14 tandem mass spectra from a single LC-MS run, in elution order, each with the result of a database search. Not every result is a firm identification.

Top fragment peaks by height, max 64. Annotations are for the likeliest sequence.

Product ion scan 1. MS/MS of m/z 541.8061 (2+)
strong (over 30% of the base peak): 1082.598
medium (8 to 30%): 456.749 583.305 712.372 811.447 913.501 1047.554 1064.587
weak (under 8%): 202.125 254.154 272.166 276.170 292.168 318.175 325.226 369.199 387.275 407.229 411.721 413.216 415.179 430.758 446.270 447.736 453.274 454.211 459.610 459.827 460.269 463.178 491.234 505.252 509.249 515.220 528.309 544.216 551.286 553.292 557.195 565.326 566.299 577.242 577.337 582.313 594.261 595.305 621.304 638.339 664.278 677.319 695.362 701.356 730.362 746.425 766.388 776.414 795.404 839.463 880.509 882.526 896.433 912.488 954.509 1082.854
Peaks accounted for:
318.175,y3
446.270,y4
292.168,y5++
712.372,y6
811.447,y7
912.488,y8
456.749,y8++
566.299,y5-NH3
447.736,y8-H2O++
254.154,b3-H2O
1082.598,precursor
509.249,internal EHKN
Top candidate: GLTVEHKNGK
Conf.: near certain
PTMs: none; Calculated monoisotopic mass: 1081.5880 Da; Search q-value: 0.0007; Protein: Chemotaxis protein MotB (SAMN05444388_10823, A0A1M6PAU9)

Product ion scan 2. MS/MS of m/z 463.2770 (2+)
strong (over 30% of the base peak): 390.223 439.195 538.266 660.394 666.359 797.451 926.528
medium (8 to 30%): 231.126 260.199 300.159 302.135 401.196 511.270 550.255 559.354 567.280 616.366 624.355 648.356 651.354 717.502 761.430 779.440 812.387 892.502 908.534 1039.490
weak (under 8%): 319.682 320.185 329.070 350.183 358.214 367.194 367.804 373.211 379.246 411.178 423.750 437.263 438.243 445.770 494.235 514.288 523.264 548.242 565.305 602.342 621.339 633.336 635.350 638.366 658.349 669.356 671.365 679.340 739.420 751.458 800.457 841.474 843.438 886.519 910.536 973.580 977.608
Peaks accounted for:
260.199,y2
559.354,y5
660.394,y6
797.451,y7
438.243,b4
567.280,b5
666.359,b6
779.440,b7
390.223,b7++
350.183,b3-NH3
550.255,b5-NH3
648.356,b6-H2O
761.430,b7-H2O
638.366,a6
302.135,internal TAE
439.195,internal HTAE
Top candidate: KHTAEVLK
Conf.: near certain
PTMs: none; Calculated monoisotopic mass: 924.5393 Da; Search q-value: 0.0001; Protein: Probable malate:quinone oxidoreductase (mqo, A5FGX2)

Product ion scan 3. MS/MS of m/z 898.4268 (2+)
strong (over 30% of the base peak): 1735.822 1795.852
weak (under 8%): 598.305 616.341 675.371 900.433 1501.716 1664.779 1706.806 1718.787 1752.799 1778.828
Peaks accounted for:
675.371,y6
1795.852,precursor
Top candidate: (pyro)-QYM(ox)EIQTEVQANSKK
Conf.: toss-up

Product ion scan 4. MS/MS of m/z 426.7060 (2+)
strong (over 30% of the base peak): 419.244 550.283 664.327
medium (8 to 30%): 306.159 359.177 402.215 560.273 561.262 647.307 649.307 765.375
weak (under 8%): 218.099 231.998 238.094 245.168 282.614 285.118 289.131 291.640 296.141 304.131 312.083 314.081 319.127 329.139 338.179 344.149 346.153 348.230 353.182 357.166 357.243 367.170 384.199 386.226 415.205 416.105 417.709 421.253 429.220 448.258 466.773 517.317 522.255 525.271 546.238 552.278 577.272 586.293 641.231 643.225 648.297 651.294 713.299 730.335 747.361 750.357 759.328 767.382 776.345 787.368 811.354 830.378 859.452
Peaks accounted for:
306.159,y2
419.244,y3
550.283,y4
664.327,y5
765.375,y6
289.131,y2-NH3
402.215,y3-NH3
647.307,y5-NH3
747.361,y6-H2O
285.118,b3-H2O
359.177,internal NML
Top candidate: STNMLMR
Conf.: near certain
PTMs: none; Calculated monoisotopic mass: 851.3993 Da; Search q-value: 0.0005

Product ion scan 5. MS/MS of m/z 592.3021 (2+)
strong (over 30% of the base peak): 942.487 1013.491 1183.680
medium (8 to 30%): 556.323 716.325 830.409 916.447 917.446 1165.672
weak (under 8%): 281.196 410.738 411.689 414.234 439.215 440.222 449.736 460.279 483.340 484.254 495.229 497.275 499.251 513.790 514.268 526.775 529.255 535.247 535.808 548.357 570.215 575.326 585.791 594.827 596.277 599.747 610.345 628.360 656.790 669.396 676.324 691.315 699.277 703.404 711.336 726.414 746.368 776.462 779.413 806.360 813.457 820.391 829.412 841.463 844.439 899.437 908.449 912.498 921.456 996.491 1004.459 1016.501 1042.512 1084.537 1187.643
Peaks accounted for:
439.215,y3
716.325,y5
829.412,y6
916.447,y7
1013.491,y8
1084.537,y9
908.449,b8
535.247,y4-H2O
Top candidate: VAPSIYNYEK
Conf.: near certain
PTMs: none; Calculated monoisotopic mass: 1182.5921 Da; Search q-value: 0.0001

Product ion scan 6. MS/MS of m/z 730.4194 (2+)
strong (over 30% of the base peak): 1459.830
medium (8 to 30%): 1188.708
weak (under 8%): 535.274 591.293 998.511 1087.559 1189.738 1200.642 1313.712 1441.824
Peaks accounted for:
1188.708,y11
591.293,b5
1087.559,b11
1200.642,b12
1313.712,b13
998.511,b10-H2O
535.274,b11-H2O++
1459.830,precursor
Top candidate: GVDYRPIGASAILK
Conf.: very likely
PTMs: none; Calculated monoisotopic mass: 1458.8195 Da; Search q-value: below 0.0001; Protein: Potassium-transporting ATPase ATP-binding subunit (kdpB, A0A1M5U5V9)

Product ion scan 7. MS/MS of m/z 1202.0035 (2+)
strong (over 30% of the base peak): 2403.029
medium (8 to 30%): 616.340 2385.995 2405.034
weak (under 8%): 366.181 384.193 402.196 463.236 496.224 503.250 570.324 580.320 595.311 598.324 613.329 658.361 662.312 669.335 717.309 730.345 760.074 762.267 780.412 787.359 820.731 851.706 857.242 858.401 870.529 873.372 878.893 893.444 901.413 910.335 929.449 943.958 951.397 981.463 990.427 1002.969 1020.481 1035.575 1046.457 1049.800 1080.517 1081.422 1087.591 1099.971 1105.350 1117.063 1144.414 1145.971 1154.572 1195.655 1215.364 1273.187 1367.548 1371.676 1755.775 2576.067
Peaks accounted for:
730.345,y6
787.359,y7
858.401,y8
1046.457,y10
402.196,b4
503.250,b5
616.340,b6
893.444,b8
384.193,b4-H2O
598.324,b6-H2O
1020.481,b10-NH3
2403.029,precursor
Top candidate: NSTVTIYNSGC(cam)C(cam)GMAGSFGYEK
Conf.: very likely
PTMs: carbamidomethylation on C11 and carbamidomethylation on C12; Calculated monoisotopic mass: 2401.9977 Da; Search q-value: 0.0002; Protein: FAD-binding oxidoreductase (SAMN05444388_102371, A0A1M5J458)

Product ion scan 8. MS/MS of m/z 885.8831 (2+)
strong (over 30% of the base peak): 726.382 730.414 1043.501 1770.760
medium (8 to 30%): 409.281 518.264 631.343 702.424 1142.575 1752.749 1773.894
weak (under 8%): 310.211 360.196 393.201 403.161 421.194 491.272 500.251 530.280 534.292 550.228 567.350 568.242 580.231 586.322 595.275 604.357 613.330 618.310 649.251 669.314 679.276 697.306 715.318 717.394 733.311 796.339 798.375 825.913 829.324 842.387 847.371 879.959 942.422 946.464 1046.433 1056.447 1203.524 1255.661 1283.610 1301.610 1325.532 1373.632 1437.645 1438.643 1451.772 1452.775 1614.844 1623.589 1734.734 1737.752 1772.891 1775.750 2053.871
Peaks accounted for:
500.251,y4
421.194,y7++
942.422,y8
1056.447,y9
1203.524,y10
1437.645,y12
568.242,b5
715.318,b6
403.161,b4-H2O
550.228,b5-H2O
697.306,b6-H2O
1438.643,y12 13C
Top candidate: EGFSFFNTDPEHTDK
Conf.: very likely
PTMs: none; Calculated monoisotopic mass: 1769.7533 Da; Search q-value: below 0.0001

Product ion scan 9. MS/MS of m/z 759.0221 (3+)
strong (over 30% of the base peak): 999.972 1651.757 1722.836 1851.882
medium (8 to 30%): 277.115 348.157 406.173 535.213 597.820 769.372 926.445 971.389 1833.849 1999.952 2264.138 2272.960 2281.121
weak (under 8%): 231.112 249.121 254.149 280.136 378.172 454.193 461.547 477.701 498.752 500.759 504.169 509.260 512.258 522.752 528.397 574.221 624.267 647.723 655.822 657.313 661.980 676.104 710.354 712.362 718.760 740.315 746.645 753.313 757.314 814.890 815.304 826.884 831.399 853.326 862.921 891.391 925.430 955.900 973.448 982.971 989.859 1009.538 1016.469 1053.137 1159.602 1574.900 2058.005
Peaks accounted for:
597.820,y9++
769.372,y12++
1722.836,y14
1851.882,y15
926.445,y15++
999.972,y16++
277.115,b2
624.267,b5
853.326,b7
1833.849,y15-H2O
406.173,b3-H2O
535.213,b4-H2O
249.121,a2
348.157,internal FEA
Top candidate: EFFEANDLDYEDETIIRR
Conf.: very likely
PTMs: none; Calculated monoisotopic mass: 2274.0441 Da; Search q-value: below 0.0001; Protein: DNA repair protein RecN (SAMN05444388_104111, A0A1M5MB98)

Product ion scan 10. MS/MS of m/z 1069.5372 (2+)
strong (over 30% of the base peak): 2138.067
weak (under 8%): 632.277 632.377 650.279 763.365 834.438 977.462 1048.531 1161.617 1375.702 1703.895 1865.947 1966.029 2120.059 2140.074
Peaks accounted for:
632.377,y5
834.438,y7
1048.531,y9
1161.617,y10
1375.702,y12
1703.895,y16
1966.029,y18
650.279,b7
763.365,b8
977.462,b10
632.277,b7-H2O
2138.067,precursor
Top candidate: GDVYSGAIDVIDVSDPYKPK
Conf.: very likely
PTMs: none; Calculated monoisotopic mass: 2137.0579 Da; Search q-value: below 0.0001; Protein: Uncharacterized conserved protein (SAMN05444388_11022, A0A1M5SJA8)

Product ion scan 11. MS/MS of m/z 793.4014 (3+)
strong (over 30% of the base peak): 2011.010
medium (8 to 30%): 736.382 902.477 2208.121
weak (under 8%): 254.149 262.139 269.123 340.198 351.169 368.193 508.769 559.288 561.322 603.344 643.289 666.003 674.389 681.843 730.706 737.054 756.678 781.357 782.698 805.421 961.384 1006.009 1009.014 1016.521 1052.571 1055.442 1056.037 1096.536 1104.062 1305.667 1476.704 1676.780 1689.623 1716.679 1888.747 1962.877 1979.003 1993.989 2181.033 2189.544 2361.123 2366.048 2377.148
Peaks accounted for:
603.344,y5
674.389,y6
805.421,y7
902.477,y8
1016.521,y9
508.769,y9++
559.288,y10++
2011.010,y18
1006.009,y18++
1104.062,y20++
736.382,y20+++
269.123,b3
368.193,b4
681.843,b13++
1476.704,b14
1993.989,y18-NH3
351.169,b4-NH3
340.198,a4
643.289,internal PMASQQ
Top candidate: GNPVPNVAHFDLTNPMASQQLK
Conf.: very likely
PTMs: none; Calculated monoisotopic mass: 2377.1849 Da; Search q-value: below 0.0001; Protein: Iron complex outermembrane recepter protein (SAMN05444388_11214, A0A1M5TRN1)

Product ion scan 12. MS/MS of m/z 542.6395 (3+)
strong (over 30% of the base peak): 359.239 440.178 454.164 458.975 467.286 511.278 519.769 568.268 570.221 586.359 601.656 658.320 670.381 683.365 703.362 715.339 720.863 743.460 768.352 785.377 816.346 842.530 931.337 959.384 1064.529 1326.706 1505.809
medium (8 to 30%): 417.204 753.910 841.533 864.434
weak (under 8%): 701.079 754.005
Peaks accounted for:
359.239,y3
586.359,y5
841.533,y8
785.377,b7
568.268,b5-NH3
768.352,b7-NH3
Top candidate: DNKLNEAVGVLNALR
Conf.: toss-up

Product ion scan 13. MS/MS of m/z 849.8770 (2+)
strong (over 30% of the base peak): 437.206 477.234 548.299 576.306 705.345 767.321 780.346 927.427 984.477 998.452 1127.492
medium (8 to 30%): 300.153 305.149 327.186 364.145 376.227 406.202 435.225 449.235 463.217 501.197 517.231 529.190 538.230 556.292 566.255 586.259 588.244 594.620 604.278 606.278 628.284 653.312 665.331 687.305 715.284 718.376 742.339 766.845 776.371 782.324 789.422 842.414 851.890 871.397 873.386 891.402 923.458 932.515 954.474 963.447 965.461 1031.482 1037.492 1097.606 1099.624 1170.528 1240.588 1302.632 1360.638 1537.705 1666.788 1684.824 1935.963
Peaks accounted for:
556.292,y4
742.339,y6
871.397,y7
984.477,y8
529.190,b4
715.284,b5
501.197,a4
Top candidate: YSDYWIEDASFFR
Conf.: very likely
PTMs: none; Calculated monoisotopic mass: 1697.7362 Da; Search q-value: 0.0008

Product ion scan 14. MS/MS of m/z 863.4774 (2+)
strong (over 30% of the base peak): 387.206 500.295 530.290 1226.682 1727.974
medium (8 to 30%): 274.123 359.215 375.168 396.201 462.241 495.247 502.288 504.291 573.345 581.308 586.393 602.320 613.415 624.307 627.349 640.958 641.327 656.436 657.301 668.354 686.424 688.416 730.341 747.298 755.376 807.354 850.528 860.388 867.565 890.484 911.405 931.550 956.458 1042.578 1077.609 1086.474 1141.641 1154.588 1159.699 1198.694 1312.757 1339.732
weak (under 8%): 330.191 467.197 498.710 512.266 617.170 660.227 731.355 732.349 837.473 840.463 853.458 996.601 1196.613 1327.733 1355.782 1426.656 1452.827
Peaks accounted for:
586.393,y5
867.565,y8
996.601,y9
1226.682,y11
1339.732,y12
1452.827,y13
274.123,b2
387.206,b3
500.295,b4
730.341,b6
956.458,b8
850.528,y8-NH3
359.215,a3
Top candidate: C(cam)LIIDDEPLAINVIK
Conf.: near certain
PTMs: carbamidomethylation on C1; Calculated monoisotopic mass: 1724.9383 Da; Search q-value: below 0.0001; Protein: DNA-binding response regulator (BKM63_11255, A0A1J7BU13)

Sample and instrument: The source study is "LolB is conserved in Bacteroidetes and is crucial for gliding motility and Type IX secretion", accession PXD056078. The sample derives from Flavobacterium johnsoniae. Membranes pelleted by ultracentrifugation, inner membrane solubilized with N-lauroylsarcosine; FASP trypsin digestion; nanoElute2 60 min gradient, C18 25 cm column; timsTOF Pro PASEF; PEAKS label-free quantification. Cleavage enzyme: trypsin. The instrument used was timsTOF Pro.